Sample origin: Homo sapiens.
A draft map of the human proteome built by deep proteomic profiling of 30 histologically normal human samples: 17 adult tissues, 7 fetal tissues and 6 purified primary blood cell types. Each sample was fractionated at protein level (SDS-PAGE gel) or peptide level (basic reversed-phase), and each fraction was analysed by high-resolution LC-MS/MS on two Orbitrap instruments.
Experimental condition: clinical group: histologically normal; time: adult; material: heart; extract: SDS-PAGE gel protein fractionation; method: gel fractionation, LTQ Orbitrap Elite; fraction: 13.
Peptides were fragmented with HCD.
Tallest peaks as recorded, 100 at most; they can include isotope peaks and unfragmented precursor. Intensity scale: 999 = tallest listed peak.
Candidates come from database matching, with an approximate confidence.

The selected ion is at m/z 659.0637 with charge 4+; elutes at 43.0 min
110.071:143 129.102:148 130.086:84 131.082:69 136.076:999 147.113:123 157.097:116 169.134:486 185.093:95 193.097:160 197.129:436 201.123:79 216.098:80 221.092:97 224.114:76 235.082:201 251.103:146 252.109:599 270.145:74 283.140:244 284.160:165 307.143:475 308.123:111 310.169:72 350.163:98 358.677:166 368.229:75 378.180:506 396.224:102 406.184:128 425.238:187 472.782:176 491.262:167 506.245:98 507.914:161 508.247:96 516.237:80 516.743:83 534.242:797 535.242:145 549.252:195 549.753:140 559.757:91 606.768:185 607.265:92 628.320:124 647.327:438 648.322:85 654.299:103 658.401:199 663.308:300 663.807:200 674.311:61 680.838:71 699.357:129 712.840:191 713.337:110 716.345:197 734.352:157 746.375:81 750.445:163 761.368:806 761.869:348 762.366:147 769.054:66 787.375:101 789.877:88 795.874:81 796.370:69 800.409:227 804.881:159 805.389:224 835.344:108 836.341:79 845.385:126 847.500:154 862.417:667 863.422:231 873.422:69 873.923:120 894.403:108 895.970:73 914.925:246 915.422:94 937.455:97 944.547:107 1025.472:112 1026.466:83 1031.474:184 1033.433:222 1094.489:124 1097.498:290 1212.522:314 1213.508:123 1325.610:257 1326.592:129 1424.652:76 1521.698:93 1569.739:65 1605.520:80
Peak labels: 147.113 is y1 +K | 307.143 is y2 +C(+57.02) | 378.180 is y3 +A | 491.262 is y4 +I | 628.320 is y5 +H | 699.357 is y6 +A | 800.409 is y7 +T | 937.455 is y8 +H | 1097.498 is y9 +C(+57.02) | 549.252 is y9^2+ | 1212.522 is y10 +D | 606.768 is y10^2+ | 1325.610 is y11 +I | 663.308 is y11^2+ | 712.840 is y12^2+ +V | 761.368 is y13^2+ +P | 507.914 is y13^3+ | 804.881 is y14^2+ +S | 914.925 is y16^2+ +GY | 252.109 is b2 +NH | 406.184 is b4 +PG | 534.242 is b5 +Q | 647.327 is b6 +I | 734.352 is b7 +S | 805.389 is b8 +A | 862.417 is b9 +G | 1025.472 is b10 +Y | 129.102 is y1-H2O | 130.086 is y1-NH3 | 654.299 is y11-H2O^2+ | 795.874 is y14-H2O^2+ | 235.082 is b2-NH3 | 516.237 is b5-H2O | 716.345 is b7-H2O | 358.677 is b7-H2O^2+ | 787.375 is b8-H2O | 845.385 is b9-NH3 | 1094.489 is b11-H2O | 224.114 is a2 | 506.245 is a5 | 157.097 is SP-CO internal | 169.134 is PV-CO internal | 185.093 is SP internal | 193.097 is GY-CO internal | 197.129 is PV internal | 201.123 is IS internal | 216.098 is SAG internal | 221.092 is GY internal | 251.103 is YS internal | 283.140 is PGQ internal | 284.160 is SPV internal | 308.123 is GYS internal | 396.224 is PGQI internal | 425.238 is PVID internal | 110.071 is H immonium | 136.076 is Y immonium | 508.247 is y13^3+ isotope | 535.242 is b5 isotope | 549.753 is y9^2+ isotope | 607.265 is y10^2+ isotope | 663.807 is y11^2+ isotope | 713.337 is y12^2+ isotope | 761.869 is y13^2+ isotope | 762.366 is y13^2+ 2nd isotope | 796.370 is y14-H2O^2+ isotope | 863.422 is b9 isotope | 915.422 is y16^2+ isotope
Suggested sequence: NHPGQISAGYSPVIDC(+57.02)HTAHIAC(+57.02)K
Match confidence: 99%
PTMs: carbamidomethylation on C16 and carbamidomethylation on C23; Chemical formula: C112H173N35O35S2; Monoisotopic mass: 2632.2275 Da; Error: -0.7 ppm; Matched intensity: 81%; Protein: Elongation factor 1-alpha 2 (EEF1A2, Q05639); Location: 348-371; Observed mass: 2632.226 Da